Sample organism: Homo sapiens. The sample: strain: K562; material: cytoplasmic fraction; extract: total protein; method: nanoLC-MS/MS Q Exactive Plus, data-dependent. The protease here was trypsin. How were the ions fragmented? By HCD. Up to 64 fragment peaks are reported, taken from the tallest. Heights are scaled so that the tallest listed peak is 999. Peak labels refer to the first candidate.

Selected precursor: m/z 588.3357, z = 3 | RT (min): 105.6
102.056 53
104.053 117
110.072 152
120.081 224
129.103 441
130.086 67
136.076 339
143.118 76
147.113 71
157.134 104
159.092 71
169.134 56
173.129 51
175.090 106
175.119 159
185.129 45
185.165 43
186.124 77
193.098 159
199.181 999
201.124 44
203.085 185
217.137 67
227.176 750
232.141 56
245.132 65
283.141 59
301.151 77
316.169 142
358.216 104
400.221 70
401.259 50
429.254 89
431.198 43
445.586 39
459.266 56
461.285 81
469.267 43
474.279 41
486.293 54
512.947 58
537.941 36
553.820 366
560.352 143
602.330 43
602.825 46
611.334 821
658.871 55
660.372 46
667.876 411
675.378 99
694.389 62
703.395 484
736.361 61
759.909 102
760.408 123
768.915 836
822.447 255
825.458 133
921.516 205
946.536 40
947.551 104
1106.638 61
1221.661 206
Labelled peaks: 175.119 y1; 232.141 y2; 461.285 y4; 560.352 y5; 675.378 y6; 822.447 y7; 921.516 y8; 1106.638 y10; 553.820 y10²⁺; 1221.661 y11; 611.334 y11²⁺; 667.876 y12²⁺; 703.395 y13²⁺; 469.267 y13³⁺; 768.915 y14²⁺; 512.947 y14³⁺; 825.458 y15²⁺; 227.176 b2; 358.216 b3; 429.254 b4; 602.330 b11²⁺; 602.825 y11-NH3²⁺; 658.871 y12-H2O²⁺; 694.389 y13-H2O²⁺; 759.909 y14-H2O²⁺; 760.408 y14-NH3²⁺; 199.181 a2; 401.259 a4; 157.134 AI-CO internal; 173.129 VT-CO internal; 175.090 MA-CO internal; 185.129 AI internal; 186.124 GK internal; 201.124 VT internal; 203.085 MA internal; 217.137 LM-CO internal; 245.132 LM internal; 301.151 N[+0.9840]GK internal; 316.169 LMA internal; 400.221 N[+0.9840]GKV internal; 431.198 MAIN[+0.9840] internal; 104.053 imm M; 120.081 imm F
ID: ILMAIN[+0.9840]GKVFDVTKGR, secure
Modifications: deamidation on N6
Formula: C79H135N21O22S
Monoisotopic mass: 1761.9811 Da
Mass error: +2.3 ppm
Bonds covered: 13 of 15
Protein: Membrane-associated progesterone receptor component 1 (PGRMC1, O00264)
Protein positions: 89-104
Observed mass: 1761.985 Da
Order not shown by the fragments: G7-K8, T13-K14